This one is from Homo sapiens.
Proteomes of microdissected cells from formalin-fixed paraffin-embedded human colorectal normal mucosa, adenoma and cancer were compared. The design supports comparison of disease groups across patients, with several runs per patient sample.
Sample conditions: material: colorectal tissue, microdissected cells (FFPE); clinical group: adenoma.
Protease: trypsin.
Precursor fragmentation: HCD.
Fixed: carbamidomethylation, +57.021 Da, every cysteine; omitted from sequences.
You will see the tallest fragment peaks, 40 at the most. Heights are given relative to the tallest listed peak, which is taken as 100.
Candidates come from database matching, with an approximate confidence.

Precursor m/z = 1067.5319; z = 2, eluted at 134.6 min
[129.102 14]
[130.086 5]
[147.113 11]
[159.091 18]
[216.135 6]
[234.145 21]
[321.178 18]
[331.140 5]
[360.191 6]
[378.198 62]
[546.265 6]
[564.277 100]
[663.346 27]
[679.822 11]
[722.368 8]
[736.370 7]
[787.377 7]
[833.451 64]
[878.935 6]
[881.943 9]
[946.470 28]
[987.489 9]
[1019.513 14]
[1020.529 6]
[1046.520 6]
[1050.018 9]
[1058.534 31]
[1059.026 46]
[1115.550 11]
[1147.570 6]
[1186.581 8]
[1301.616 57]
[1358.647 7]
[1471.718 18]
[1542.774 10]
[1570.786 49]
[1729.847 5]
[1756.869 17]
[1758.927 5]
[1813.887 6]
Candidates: {"LEECVRSIQADGLVWGSSK": "near certain, 99%"}
Modifications: only the fixed ones
Calculated monoisotopic mass: 2133.0525 Da
Intensity explained: 94%
Species: Homo sapiens
Observed mass: 2133.049 Da
Stretches of unproven order: L1-E2, C4-R6, S7-I8
Peaks accounted for:
mz,ion
129.10,y1-H2O
130.09,y1-NH3
147.11,y1
159.09,imm. W
216.14,y2-H2O
234.15,y2
321.18,y3
331.14,int(WGS)
360.19,y4-H2O
378.20,y4
546.27,y5-H2O
564.28,y5
663.35,y6
679.82,b12++
736.37,b13++
787.38,b6
833.45,y8
878.94,b15++
881.94,y16++
946.47,y17++
987.49,b8
1019.51,y10
1058.53,prec-H2O++
1059.03,prec-NH3++
1115.55,b9
1147.57,y11
1186.58,b10
1301.62,b11
1358.65,b12
1471.72,b13
1570.79,b14
1756.87,b15
1813.89,b16